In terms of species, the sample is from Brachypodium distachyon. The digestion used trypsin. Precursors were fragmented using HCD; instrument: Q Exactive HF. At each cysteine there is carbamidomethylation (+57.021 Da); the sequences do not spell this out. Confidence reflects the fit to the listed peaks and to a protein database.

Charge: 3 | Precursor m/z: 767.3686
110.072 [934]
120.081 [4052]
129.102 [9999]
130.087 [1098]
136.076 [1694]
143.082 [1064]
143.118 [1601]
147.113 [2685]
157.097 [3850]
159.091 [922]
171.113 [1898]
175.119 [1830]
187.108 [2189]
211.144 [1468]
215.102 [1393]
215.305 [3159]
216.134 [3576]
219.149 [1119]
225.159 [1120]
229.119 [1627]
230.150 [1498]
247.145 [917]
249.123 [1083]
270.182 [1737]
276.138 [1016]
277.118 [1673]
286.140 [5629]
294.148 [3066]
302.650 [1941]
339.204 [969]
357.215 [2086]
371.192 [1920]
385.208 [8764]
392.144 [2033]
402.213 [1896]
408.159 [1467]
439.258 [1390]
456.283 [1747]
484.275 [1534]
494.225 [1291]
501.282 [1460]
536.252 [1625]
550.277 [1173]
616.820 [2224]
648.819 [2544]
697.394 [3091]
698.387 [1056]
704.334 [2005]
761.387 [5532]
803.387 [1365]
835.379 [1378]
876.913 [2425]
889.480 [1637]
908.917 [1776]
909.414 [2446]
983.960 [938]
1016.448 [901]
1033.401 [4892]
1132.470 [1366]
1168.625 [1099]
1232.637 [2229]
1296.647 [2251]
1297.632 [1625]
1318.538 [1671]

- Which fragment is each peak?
  120.08 (imm F) | 129.10 (a2) | 130.09 (y1-NH3) | 136.08 (imm Y) | 143.12 (int(GL-CO)) | 147.11 (y1) | 157.10 (b2) | 171.11 (int(GL)) | 187.11 (int(DV-CO)) | 215.10 (int(DV)) | 219.15 (int(VF-CO)) | 229.12 (int(LD)) | 230.15 (y2-CH4SO) | 247.15 (int(VF)) | 270.18 (b3) | 276.14 (y2-H2O) | 277.12 (y2-NH3) | 286.14 (int(GLD)) | 294.15 (y2) | 339.20 (int(PGLA)) | 357.22 (a4) | 371.19 (int(GLAE)) | 385.21 (b4) | 392.14 (int(FED)) | 408.16 (int(PYM[Oxidation])) | 456.28 (a5) | 484.28 (b5) | 494.23 (y4) | 536.25 (int(PYM[Oxidation]K)) | 616.82 (y11-CH4SO²⁺) | 648.82 (y11²⁺) | 704.33 (y12-H2O²⁺) | 761.39 (y7) | 835.38 (y14²⁺) | 876.91 (y15-CH4SO²⁺) | 889.48 (y8) | 908.92 (y15²⁺) | 909.41 (y15²⁺ iso1) | 1232.64 (y11-CH4SO) | 1296.65 (y11)

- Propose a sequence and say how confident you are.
  VGLDVFEDEPYM[Oxidation]KPGLAEM[Oxidation]K 99%

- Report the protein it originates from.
  glycerate dehydrogenase (BRADI_3g00330v3, A0A0Q3J335), residues 294 to 313.

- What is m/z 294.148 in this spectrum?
  That peak, m/z 294.148, is y2: the last 2 residues (MK), charge 1+.

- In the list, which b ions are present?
  b2, b3, b4 and b5.